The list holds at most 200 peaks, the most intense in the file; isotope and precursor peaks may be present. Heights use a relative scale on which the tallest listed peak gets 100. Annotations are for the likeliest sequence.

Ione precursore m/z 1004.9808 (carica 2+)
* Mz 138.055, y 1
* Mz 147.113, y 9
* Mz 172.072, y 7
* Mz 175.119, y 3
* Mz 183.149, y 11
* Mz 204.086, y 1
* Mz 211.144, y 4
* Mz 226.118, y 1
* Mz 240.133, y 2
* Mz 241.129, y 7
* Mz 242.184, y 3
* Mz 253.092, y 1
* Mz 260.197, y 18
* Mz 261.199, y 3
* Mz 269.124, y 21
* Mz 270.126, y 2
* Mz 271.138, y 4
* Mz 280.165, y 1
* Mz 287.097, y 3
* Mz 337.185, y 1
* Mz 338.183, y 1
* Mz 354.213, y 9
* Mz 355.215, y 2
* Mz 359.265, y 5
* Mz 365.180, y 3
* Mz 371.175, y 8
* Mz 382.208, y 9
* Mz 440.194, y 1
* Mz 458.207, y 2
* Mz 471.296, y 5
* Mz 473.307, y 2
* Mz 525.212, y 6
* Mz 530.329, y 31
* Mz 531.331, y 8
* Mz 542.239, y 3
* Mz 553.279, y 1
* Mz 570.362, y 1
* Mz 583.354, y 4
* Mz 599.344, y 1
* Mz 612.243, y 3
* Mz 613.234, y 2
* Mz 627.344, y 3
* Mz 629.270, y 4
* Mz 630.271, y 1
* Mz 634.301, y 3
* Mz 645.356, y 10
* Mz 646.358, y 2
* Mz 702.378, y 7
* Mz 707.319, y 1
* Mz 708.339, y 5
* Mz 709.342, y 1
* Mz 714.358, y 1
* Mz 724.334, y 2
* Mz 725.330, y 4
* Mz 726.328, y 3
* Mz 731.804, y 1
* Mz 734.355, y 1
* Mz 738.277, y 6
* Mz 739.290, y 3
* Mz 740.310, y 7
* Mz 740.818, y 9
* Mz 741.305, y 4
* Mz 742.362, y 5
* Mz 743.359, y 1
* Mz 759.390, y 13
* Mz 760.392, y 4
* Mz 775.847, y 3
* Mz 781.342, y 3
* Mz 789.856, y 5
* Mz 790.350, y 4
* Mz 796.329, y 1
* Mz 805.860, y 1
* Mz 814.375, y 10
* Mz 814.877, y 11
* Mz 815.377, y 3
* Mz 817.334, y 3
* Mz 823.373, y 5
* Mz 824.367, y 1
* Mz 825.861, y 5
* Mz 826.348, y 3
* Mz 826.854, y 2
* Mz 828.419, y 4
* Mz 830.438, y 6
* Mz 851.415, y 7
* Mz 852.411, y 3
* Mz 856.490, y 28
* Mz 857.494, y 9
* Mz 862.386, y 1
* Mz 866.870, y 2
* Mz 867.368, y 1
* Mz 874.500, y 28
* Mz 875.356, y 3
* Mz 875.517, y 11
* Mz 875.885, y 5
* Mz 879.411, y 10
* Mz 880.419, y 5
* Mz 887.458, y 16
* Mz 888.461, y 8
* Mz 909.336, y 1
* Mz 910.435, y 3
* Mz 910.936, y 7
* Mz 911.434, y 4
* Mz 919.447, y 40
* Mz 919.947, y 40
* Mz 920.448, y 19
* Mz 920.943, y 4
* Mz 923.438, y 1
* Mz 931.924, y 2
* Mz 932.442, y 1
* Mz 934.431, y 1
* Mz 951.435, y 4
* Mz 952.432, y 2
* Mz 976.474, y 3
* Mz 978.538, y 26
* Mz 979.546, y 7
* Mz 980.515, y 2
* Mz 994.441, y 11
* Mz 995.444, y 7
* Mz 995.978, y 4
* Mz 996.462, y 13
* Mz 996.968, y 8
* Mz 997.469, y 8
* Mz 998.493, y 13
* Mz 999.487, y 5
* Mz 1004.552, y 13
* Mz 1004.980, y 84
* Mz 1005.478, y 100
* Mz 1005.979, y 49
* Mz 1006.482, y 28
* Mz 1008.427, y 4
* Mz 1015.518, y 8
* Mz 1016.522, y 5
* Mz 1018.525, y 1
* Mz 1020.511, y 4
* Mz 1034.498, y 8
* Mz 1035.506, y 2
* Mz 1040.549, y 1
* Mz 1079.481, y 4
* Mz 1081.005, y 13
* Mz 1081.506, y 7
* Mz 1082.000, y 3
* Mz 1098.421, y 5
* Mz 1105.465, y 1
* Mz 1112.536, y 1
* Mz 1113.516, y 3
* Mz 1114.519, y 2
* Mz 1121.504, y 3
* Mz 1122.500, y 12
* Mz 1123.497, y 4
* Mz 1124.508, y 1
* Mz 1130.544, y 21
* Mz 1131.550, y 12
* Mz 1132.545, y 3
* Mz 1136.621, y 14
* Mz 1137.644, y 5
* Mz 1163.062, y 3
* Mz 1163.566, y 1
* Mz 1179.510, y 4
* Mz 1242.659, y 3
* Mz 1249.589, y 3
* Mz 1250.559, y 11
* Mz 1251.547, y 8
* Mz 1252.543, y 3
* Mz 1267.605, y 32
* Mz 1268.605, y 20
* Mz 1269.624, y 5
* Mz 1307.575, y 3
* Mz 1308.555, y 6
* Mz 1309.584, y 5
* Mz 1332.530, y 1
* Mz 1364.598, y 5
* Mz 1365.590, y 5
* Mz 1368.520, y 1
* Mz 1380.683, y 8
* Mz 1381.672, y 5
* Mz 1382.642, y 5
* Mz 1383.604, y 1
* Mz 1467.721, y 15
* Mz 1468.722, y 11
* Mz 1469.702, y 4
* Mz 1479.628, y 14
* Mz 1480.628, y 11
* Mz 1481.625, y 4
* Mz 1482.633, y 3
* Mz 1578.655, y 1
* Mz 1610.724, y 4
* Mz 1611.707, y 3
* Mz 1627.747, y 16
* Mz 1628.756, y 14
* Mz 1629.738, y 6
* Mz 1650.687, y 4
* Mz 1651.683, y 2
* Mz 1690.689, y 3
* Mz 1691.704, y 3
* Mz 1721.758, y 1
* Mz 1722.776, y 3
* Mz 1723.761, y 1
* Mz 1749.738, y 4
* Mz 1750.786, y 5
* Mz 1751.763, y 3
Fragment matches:
* 147.113 = y1
* 260.197 = y2
* 359.265 = y3
* 473.307 = y4
* 530.329 = y5
* 645.356 = y6
* 702.378 = y7
* 830.438 = y9
* 887.458 = y10
* 1015.518 = y11
* 1130.544 = y12
* 1267.605 = y13
* 634.301 = y13(2+)
* 1380.683 = y14
* 1467.721 = y15
* 734.355 = y15(2+)
* 1627.747 = y16
* 814.375 = y16(2+)
* 919.447 = y18(2+)
* 976.474 = y19(2+)
* 172.072 = b2
* 269.124 = b3
* 382.208 = b4
* 542.239 = b5
* 629.270 = b6
* 742.362 = b7
* 879.411 = b8
* 994.441 = b9
* 1122.500 = b10
* 1179.510 = b11
* 1250.559 = b12
* 1307.575 = b13
* 1364.598 = b14
* 1479.628 = b15
* 740.310 = b15(2+)
* 1650.687 = b17
* 931.924 = b19(2+)
* 998.493 = y11-17
* 1112.536 = y12-18
* 1113.516 = y12-17
* 1249.589 = y13-18
* 1610.724 = y16-17
* 805.860 = y16-17(2+)
* 910.435 = y18-18(2+)
* 910.936 = y18-17(2+)
* 365.180 = b4-17
* 525.212 = b5-17
* 612.243 = b6-17
* 725.330 = b7-17
* 862.386 = b8-17
* 1105.465 = b10-17
* 731.804 = b15-17(2+)
* 817.334 = b17-17(2+)
* 866.870 = b18-17(2+)
* 241.129 = a3
* 354.213 = a4
* 714.358 = a7
* 851.415 = a8
* 995.978 = prec-18(2+)
* 996.462 = prec-17(2+)
* 1004.980 = prec(2+)
* 183.149 = internal-PI-28
* 211.144 = internal-PI
* 253.092 = internal-HD
* 271.138 = internal-GNV
* 287.097 = internal-N[Deamidated]GN
* 338.183 = internal-SLH
* 371.175 = internal-PIC[Carbamidomethyl]
* 458.207 = internal-PIC[Carbamidomethyl]S
* 261.199 = y2 M+1
* 270.126 = b3 M+1
* 355.215 = a4 M+1
* 531.331 = y5 M+1
* 630.271 = b6 M+1
* 646.358 = y6 M+1
* 726.328 = b7-17 M+1
* 740.818 = b15(2+) M+1
* 743.359 = b7 M+1
* 814.877 = y16(2+) M+1
* 815.377 = y16(2+) M+2
* 852.411 = a8 M+1
* 867.368 = b18-17(2+) M+1
* 880.419 = b8 M+1
* 888.461 = y10 M+1
* 911.434 = y18-17(2+) M+1
* 919.947 = y18(2+) M+1
* 920.448 = y18(2+) M+2
* 920.943 = y18(2+) M+3
* 995.444 = b9 M+1
* 996.968 = prec-17(2+) M+1
* 997.469 = prec-17(2+) M+2
* 1005.478 = prec(2+) M+1
* 1005.979 = prec(2+) M+2
* 1006.482 = prec(2+) M+3
* 1016.522 = y11 M+1
* 1114.519 = y12-17 M+1
* 1123.497 = b10 M+1
* 1124.508 = b10 M+2
* 1131.550 = y12 M+1
* 1132.545 = y12 M+2
* 1268.605 = y13 M+1
* 1365.590 = b14 M+1
* 1468.722 = y15 M+1
* 1480.628 = b15 M+1
* 1481.625 = b15 M+2
* 1482.633 = b15 M+3
* 1628.756 = y16 M+1
* 1651.683 = b17 M+1
Hits:
1) GNPIC[Carbamidomethyl]SLHDQGAGGN[Deamidated]GNVLK (99%)
Modified residues: carbamidomethylation on C5 and deamidation on N15
Monoisotopic mass: 2007.9432 Da
Precursor error: +1.9 ppm
Cleavages seen: 19 of 19
Taxon: Homo sapiens
Neutral mass: 2007.947 Da

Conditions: In terms of species, the sample is from Homo sapiens. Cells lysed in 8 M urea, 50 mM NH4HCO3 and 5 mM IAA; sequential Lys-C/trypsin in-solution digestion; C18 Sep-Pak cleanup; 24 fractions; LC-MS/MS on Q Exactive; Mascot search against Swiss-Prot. Recorded for this sample: run type: fraction series; strain: Hep3B; material: cells; health: hepatocellular carcinoma; method: Q Exactive, data-dependent LC-MS/MS; fraction: fraction 2. Ion dissociation was performed by HCD.